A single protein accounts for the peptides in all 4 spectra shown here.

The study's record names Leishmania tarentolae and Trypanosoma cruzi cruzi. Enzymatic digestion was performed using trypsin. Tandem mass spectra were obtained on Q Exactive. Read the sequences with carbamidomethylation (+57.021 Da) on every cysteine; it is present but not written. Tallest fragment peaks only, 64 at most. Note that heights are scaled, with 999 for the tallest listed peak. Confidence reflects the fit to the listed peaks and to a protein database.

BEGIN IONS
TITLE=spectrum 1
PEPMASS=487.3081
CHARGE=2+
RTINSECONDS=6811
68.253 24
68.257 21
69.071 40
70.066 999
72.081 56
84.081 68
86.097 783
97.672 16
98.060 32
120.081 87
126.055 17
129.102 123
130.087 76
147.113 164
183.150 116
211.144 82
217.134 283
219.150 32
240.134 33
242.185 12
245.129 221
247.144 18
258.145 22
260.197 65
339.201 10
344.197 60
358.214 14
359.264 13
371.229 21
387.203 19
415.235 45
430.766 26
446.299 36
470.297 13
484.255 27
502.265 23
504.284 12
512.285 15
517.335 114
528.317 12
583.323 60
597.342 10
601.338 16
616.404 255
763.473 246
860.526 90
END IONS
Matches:
#1 IPFVASVLK (confidence 99%)
Labelled peaks:
147.113 → y1 +K
260.197 → y2 +L
359.264 → y3 +V
446.299 → y4 +S
517.335 → y5 +A
616.404 → y6 +V
763.473 → y7 +F
860.526 → y8 +P
430.766 → y8^2
211.144 → b2 +IP
358.214 → b3 +F
528.317 → b5 +VA
129.102 → y1-H2O
130.087 → y1-NH3
242.185 → y2-H2O
597.342 → b6-H2O
183.150 → a2
217.134 → internal PF-CO
219.150 → internal FV-CO
240.134 → internal VAS-H2O
245.129 → internal PF
247.144 → internal FV
258.145 → internal VAS
344.197 → internal PFV
371.229 → internal ASVL
415.235 → internal PFVA
502.265 → internal PFVAS
601.338 → internal PFVASV
70.066 → immonium P
72.081 → immonium V
84.081 → immonium K-NH3
86.097 → immonium L/I
120.081 → immonium F

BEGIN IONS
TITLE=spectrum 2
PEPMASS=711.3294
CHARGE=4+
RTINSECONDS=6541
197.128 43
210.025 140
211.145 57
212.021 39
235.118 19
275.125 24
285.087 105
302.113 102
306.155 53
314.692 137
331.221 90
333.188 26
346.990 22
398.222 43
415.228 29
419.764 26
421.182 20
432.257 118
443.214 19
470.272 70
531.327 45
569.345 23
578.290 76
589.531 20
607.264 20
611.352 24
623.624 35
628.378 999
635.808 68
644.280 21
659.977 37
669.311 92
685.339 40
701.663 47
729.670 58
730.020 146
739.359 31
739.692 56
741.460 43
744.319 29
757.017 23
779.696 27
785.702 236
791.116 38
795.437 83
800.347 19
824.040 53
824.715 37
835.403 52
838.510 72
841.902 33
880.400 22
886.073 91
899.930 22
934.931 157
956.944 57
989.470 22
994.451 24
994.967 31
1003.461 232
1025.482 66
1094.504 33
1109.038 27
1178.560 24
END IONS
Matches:
#1 SVWDPAHHNENWVDSYSTSIADRR (confidence 99%)
Labelled peaks:
331.221 → y2 +RR
578.290 → y10^2
635.808 → y11^2 +D
685.339 → y12^2 +V
835.403 → y14^2 +NW
899.930 → y15^2 +E
956.944 → y16^2 +N
1025.482 → y17^2 +H
729.670 → y18^3 +H
785.702 → y20^3 +PA
824.040 → y21^3 +D
886.073 → y22^3 +W
644.280 → b11^2
306.155 → internal PAH
421.182 → internal DPAH
443.214 → internal PAHH

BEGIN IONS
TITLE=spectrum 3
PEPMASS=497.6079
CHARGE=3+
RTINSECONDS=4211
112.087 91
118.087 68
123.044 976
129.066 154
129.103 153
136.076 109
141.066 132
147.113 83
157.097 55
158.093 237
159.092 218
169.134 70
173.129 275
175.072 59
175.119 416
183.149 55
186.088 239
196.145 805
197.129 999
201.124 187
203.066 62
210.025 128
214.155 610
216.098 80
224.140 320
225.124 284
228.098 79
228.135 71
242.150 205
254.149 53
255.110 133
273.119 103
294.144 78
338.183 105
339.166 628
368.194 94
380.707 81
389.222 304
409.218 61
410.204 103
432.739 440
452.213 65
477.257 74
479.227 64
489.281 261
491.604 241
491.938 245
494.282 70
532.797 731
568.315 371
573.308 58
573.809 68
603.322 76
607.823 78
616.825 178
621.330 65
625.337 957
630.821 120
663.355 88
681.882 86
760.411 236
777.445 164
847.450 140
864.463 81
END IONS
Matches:
#1 QLNASLSPSVYRR (confidence 99%)
Labelled peaks:
175.119 → y1 +R
494.282 → y3 +YR
777.445 → y6 +PSV
389.222 → y6^2
864.463 → y7 +S
432.739 → y7^2
489.281 → y8^2 +L
532.797 → y9^2 +S
568.315 → y10^2 +A
625.337 → y11^2 +N
681.882 → y12^2 +L
242.150 → b2 +QL
158.093 → y1-NH3
477.257 → y3-NH3
663.355 → y5-NH3
760.411 → y6-NH3
380.707 → y6-NH3^2
847.450 → y7-NH3
616.825 → y11-NH3^2
224.140 → b2-H2O
225.124 → b2-NH3
338.183 → b3-H2O
339.166 → b3-NH3
409.218 → b4-H2O
410.204 → b4-NH3
214.155 → a2
491.604 → parent-H2O^3
491.938 → parent-NH3^3
173.129 → internal SL-CO
186.088 → internal NA
201.124 → internal SL
228.135 → internal LN
255.110 → internal NAS-H2O
273.119 → internal NAS
603.322 → internal PSVYR
112.087 → immonium R-NH3
136.076 → immonium Y

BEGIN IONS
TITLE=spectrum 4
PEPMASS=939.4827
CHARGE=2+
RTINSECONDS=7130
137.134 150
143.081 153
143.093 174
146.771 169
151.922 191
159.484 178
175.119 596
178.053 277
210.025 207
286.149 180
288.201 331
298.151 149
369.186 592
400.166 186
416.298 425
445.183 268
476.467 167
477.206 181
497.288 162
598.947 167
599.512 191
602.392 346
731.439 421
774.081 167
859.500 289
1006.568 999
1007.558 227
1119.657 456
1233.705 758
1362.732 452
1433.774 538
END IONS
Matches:
#1 AAGGGMAENLFQESVKLR (confidence 99%)
Labelled peaks:
175.119 → y1 +R
288.201 → y2 +L
416.298 → y3 +K
602.392 → y5 +SV
731.439 → y6 +E
859.500 → y7 +Q
1006.568 → y8 +F
1119.657 → y9 +L
1233.705 → y10 +N
1362.732 → y11 +E
1433.774 → y12 +A
143.081 → b2 +AA
445.183 → b6

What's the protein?
Uncharacterized protein (LtaPh_1504100, A0A640KC04, Leishmania tarentolae).

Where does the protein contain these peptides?
SVWDPAHHNENWVDSYSTSIADRR (16-39), QLNASLSPSVYRR (201-213), IPFVASVLK (252-260), AAGGGMAENLFQESVKLR (646-663).

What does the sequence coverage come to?
9% coverage, from 64 of 686 residues.